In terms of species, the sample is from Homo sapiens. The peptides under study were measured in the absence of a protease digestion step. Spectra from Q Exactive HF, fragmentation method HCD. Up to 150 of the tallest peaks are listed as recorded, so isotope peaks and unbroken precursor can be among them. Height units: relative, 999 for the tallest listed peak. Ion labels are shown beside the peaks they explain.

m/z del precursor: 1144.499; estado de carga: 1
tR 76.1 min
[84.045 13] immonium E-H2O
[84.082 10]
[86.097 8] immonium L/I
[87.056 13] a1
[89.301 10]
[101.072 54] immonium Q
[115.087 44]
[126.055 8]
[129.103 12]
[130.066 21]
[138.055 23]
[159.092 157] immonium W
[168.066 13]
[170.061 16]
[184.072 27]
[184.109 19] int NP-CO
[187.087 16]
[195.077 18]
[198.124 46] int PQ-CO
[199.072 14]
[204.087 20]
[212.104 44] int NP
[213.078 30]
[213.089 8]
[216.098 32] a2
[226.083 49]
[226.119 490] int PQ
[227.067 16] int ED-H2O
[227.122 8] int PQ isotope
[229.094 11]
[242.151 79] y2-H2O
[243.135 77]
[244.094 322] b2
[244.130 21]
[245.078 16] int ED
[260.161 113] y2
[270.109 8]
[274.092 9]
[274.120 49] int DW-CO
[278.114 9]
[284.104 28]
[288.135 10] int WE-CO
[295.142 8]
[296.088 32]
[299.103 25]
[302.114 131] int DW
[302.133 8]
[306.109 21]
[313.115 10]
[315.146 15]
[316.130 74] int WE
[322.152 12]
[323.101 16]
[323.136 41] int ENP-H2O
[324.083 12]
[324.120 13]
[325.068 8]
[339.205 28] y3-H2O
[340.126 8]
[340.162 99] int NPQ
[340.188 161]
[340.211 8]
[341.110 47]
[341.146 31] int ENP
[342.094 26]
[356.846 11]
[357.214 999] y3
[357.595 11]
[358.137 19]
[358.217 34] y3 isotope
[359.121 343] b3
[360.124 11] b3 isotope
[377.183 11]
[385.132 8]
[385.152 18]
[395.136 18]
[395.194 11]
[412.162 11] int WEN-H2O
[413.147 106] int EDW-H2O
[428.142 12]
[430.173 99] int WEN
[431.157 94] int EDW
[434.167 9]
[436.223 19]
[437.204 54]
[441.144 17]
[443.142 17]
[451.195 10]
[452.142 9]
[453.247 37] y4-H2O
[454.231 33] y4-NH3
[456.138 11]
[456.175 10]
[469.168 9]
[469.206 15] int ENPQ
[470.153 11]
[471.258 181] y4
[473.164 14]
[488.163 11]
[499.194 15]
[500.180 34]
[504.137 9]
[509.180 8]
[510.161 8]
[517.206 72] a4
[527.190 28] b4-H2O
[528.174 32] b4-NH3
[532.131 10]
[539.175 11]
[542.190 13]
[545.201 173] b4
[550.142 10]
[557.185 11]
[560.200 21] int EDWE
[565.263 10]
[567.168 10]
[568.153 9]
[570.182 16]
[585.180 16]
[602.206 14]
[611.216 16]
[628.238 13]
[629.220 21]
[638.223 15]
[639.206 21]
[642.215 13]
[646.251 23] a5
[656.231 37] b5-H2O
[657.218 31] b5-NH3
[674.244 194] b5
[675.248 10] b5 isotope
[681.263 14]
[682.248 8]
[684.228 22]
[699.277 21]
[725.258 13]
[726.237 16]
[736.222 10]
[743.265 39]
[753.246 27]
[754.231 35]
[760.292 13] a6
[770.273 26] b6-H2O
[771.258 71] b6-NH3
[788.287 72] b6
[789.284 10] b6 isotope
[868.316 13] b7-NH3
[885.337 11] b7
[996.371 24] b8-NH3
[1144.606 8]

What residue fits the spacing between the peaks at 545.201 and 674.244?
The gap equals 129.043 and corresponds to glutamate (E), which has a residue mass of 129.043.

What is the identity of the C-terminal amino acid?
Leucine or isoleucine (L/I).

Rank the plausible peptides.
NEDWENPQL (confidence 99%)

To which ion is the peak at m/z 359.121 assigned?
Peak at m/z 359.121, assigned b3: the first 3 residues (NED), charge 1+.